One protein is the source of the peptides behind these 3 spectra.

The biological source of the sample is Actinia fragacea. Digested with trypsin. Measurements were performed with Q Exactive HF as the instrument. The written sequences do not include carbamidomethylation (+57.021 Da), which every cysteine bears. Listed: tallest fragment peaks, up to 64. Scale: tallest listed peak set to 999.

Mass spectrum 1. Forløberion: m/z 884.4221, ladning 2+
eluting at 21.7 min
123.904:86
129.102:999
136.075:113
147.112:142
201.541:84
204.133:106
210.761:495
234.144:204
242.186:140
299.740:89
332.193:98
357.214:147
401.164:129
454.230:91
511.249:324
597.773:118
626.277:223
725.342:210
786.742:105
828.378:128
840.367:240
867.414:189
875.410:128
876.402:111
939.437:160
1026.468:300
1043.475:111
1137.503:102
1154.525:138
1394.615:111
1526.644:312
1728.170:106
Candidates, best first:
- LKDEQQSVDVDGGYSK, probability 99%
Fragment assignments:
123.904:86 <?>
129.102:999 <y1-H2O>
136.075:113 <Y immonium>
147.112:142 <y1>
201.541:84 <?>
204.133:106 <?>
210.761:495 <?>
234.144:204 <y2>
242.186:140 <b2>
299.740:89 <?>
332.193:98 <?>
357.214:147 <b3>
401.164:129 <?>
454.230:91 <y4>
511.249:324 <y5>
597.773:118 <?>
626.277:223 <y6>
725.342:210 <y7>
786.742:105 <?>
828.378:128 <?>
840.367:240 <y8>
867.414:189 <?>
875.410:128 <precursor-H2O++>
876.402:111 <?>
939.437:160 <y9>
1026.468:300 <y10>
1043.475:111 <?>
1137.503:102 <y11-NH3>
1154.525:138 <y11>
1394.615:111 <y13-NH3>
1526.644:312 <y14>
1728.170:106 <?>

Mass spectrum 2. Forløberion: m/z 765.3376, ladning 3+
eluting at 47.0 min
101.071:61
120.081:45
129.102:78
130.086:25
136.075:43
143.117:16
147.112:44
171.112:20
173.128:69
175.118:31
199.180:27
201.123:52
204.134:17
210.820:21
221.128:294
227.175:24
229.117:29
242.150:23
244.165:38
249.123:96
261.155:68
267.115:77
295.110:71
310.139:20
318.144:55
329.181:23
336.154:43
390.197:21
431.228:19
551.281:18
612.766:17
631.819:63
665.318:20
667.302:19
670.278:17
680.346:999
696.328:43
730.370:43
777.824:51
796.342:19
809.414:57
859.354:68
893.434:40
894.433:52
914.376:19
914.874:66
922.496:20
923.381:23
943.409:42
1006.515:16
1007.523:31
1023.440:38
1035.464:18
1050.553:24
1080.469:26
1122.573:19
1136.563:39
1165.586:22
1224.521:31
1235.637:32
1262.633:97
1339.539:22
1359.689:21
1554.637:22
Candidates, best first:
- TFSLQYSQDGSHFENYEGGK, probability 99%
Fragment assignments:
101.071:61 <Q immonium>
120.081:45 <F immonium>
129.102:78 <y1-H2O>
130.086:25 <y1-NH3>
136.075:43 <Y immonium>
143.117:16 <?>
147.112:44 <y1>
171.112:20 <?>
173.128:69 <?>
175.118:31 <?>
199.180:27 <?>
201.123:52 <?>
204.134:17 <y2>
210.820:21 <?>
221.128:294 <a2>
227.175:24 <?>
229.117:29 <?>
242.150:23 <?>
244.165:38 <?>
249.123:96 <b2>
261.155:68 <y3>
267.115:77 <?>
295.110:71 <?>
310.139:20 <?>
318.144:55 <b3-H2O>
329.181:23 <int SLQ>
336.154:43 <b3>
390.197:21 <y4>
431.228:19 <b4-H2O>
551.281:18 <?>
612.766:17 <y11++>
631.819:63 <?>
665.318:20 <?>
667.302:19 <y6>
670.278:17 <y12++>
680.346:999 <?>
696.328:43 <?>
730.370:43 <?>
777.824:51 <y14++>
796.342:19 <y7>
809.414:57 <?>
859.354:68 <y15++>
893.434:40 <?>
894.433:52 <?>
914.376:19 <y16-H2O++>
914.874:66 <y16-NH3++>
922.496:20 <?>
923.381:23 <y16++>
943.409:42 <y8>
1006.515:16 <?>
1007.523:31 <?>
1023.440:38 <y18++>
1035.464:18 <?>
1050.553:24 <?>
1080.469:26 <y9>
1122.573:19 <?>
1136.563:39 <?>
1165.586:22 <?>
1224.521:31 <y11>
1235.637:32 <?>
1262.633:97 <?>
1339.539:22 <y12>
1359.689:21 <?>
1554.637:22 <y14>
Apparently also in the isolation window: VAPPDQILYQTER [z=2] - b2 171.112, y1 175.118, y5 696.328, y6 809.414, y7 922.496, y8 1050.553, y9 1165.586, y10 1262.633, y11 1359.689

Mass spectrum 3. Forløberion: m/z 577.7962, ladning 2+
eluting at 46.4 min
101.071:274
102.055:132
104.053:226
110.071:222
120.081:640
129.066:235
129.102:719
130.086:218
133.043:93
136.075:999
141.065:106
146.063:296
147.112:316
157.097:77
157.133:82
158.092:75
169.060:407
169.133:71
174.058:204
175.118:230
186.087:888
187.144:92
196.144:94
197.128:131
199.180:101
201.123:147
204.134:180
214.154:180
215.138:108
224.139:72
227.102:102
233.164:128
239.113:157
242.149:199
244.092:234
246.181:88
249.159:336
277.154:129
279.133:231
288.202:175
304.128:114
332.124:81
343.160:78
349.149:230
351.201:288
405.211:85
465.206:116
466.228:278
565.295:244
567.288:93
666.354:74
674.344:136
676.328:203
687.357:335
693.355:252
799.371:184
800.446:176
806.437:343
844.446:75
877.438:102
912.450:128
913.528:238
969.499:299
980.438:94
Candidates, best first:
- GQYLQVDFGK, probability 99%
Fragment assignments:
101.071:274 <Q immonium>
102.055:132 <?>
104.053:226 <?>
110.071:222 <?>
120.081:640 <F immonium>
129.066:235 <?>
129.102:719 <y1-H2O>
130.086:218 <y1-NH3>
133.043:93 <?>
136.075:999 <Y immonium>
141.065:106 <?>
146.063:296 <?>
147.112:316 <y1>
157.097:77 <?>
157.133:82 <?>
158.092:75 <a2>
169.060:407 <b2-NH3>
169.133:71 <?>
174.058:204 <?>
175.118:230 <?>
186.087:888 <b2>
187.144:92 <?>
196.144:94 <?>
197.128:131 <?>
199.180:101 <?>
201.123:147 <?>
204.134:180 <y2>
214.154:180 <int LQ-CO>
215.138:108 <?>
224.139:72 <?>
227.102:102 <?>
233.164:128 <?>
239.113:157 <?>
242.149:199 <int LQ>
244.092:234 <?>
246.181:88 <?>
249.159:336 <int YL-CO>
277.154:129 <int YL>
279.133:231 <?>
288.202:175 <?>
304.128:114 <?>
332.124:81 <b3-NH3>
343.160:78 <int QVD>
349.149:230 <b3>
351.201:288 <y3>
405.211:85 <int QYL>
465.206:116 <?>
466.228:278 <y4>
565.295:244 <y5>
567.288:93 <?>
666.354:74 <?>
674.344:136 <?>
676.328:203 <y6-NH3>
687.357:335 <?>
693.355:252 <y6>
799.371:184 <?>
800.446:176 <?>
806.437:343 <y7>
844.446:75 <?>
877.438:102 <?>
912.450:128 <?>
913.528:238 <?>
969.499:299 <y8>
980.438:94 <?>

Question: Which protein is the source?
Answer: Uncharacterized protein LOC116298543 (LOC116298543, A0A6P8ICS9, Actinia tenebrosa).